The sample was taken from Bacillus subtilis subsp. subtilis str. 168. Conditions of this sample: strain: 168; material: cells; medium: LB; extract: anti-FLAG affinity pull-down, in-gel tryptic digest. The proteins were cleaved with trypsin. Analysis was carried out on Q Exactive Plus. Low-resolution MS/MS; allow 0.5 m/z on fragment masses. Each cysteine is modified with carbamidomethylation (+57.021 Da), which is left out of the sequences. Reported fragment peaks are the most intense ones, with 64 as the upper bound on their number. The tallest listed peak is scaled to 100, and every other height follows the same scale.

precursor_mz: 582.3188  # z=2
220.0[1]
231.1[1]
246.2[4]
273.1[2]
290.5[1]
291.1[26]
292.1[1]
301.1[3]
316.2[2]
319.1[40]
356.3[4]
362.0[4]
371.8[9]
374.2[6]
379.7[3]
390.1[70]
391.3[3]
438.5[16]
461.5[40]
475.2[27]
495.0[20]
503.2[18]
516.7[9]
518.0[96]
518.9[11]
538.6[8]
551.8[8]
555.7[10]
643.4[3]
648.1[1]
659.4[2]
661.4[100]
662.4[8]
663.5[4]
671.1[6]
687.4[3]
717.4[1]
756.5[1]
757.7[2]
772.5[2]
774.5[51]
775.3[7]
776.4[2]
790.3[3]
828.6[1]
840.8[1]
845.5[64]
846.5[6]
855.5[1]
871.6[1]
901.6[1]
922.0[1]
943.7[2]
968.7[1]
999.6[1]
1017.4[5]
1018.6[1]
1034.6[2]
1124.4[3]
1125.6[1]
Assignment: no confident match